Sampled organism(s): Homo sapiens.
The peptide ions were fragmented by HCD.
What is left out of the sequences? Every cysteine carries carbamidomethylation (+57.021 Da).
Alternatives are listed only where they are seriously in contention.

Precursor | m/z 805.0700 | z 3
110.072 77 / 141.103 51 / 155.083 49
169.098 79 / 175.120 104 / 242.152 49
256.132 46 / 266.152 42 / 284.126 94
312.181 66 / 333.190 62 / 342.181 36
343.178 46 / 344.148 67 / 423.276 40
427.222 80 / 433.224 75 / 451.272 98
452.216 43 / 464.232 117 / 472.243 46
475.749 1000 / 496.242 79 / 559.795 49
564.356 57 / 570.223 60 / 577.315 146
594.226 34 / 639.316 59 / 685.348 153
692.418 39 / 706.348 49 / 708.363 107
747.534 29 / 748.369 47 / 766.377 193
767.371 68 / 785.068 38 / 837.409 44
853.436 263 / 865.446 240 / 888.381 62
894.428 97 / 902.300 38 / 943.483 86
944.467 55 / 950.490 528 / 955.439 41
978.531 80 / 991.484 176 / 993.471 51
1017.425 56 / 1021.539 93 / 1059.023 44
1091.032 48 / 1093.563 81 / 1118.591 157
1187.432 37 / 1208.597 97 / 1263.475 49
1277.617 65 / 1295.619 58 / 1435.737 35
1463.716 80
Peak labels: 110.072 imm(H), 141.103 internal PA-CO, 155.083 internal PG, 169.098 internal PA, 175.120 y1, 256.132 internal SPA, 266.152 internal PAP, 312.181 y2, 343.178 y5++, 344.148 internal LDD, 427.222 y7++, 452.216 b5, 475.749 y8++, 559.795 y10++, 639.316 internal PPAPFE, 685.348 y5, 748.369 b9-H2O, 766.377 b9, 853.436 y7, 865.446 b10, 950.490 y8, 978.531 b11, 1021.539 y9, 1093.563 b12, 1118.591 y10, 1208.597 b13, 1277.617 b14-H2O, 1295.619 b14, 1463.716 b16
Peptide: PPGAEAGSVVLDDSPAPPAPFEHR (0.99)
Mods: none | Chemical formula: C107H161N29O35 | Calculated monoisotopic mass: 2412.1710 Da | Mass error: +7.1 ppm | Intensity explained: 64% | Organism: Homo sapiens | Observed mass: 2412.188 Da